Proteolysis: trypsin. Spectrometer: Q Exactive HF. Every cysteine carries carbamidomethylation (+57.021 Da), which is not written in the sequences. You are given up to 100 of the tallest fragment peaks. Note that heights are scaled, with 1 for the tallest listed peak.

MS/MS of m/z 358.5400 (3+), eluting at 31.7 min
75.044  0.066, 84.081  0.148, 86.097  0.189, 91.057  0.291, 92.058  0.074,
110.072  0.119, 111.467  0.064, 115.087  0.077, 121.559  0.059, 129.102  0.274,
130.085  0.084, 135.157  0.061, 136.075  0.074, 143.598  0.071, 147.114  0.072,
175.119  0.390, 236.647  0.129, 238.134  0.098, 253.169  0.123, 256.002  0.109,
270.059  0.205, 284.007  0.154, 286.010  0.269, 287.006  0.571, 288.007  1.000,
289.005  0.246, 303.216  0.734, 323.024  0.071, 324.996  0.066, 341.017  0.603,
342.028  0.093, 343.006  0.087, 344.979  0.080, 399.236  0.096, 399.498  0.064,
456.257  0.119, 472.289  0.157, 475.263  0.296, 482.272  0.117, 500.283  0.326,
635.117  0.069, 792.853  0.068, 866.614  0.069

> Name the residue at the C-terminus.
Arginine [R].

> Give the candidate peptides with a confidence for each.
IRETVGDKR - almost certain, 99%

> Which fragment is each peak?
imm(K-17) 84.081 | imm(L/I) 86.097 | y2-17(2+) 143.598 | y1 175.119 | y4(2+) 238.134 | b2-17 253.169 | y2 303.216 | b3 399.236 | a4 472.289 | y4 475.263 | b4-18 482.272 | b4 500.283